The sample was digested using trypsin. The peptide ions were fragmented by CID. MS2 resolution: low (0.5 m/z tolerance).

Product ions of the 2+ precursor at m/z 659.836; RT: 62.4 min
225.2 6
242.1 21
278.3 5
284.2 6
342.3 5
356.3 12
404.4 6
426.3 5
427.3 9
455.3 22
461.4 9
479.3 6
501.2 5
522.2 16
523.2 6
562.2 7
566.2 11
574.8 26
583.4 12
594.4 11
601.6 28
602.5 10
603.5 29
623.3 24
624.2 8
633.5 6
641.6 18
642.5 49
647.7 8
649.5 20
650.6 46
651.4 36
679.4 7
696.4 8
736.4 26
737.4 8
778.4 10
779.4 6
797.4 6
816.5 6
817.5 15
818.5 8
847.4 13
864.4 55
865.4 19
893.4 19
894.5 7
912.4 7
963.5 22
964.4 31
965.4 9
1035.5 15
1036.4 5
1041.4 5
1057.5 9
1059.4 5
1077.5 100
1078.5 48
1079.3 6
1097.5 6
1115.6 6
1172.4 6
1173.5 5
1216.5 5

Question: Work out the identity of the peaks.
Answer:
ion	m/z
y2	278.3
y4	522.2
y5	623.3
y6	736.4
y7	864.4
y8	963.5
y9	1077.5
y10²⁺	603.5
b2	242.1
b3	356.3
b4	455.3
b5	583.4
b6	696.4
b7	797.4
b8	912.4
b9	1041.4
b10	1172.4
y7-NH3	847.4
y9-H2O	1059.4
y10-H2O²⁺	594.4
b2-NH3	225.2
b6-NH3	679.4
a4	427.3
p-H2O²⁺	650.6
y4 isotope	523.2
y5 isotope	624.2
y6 isotope	737.4
y7 isotope	865.4
y9 isotope	1078.5
b10 isotope	1173.5

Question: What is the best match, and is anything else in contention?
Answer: {"IQNVQLTDEMK": "99%"}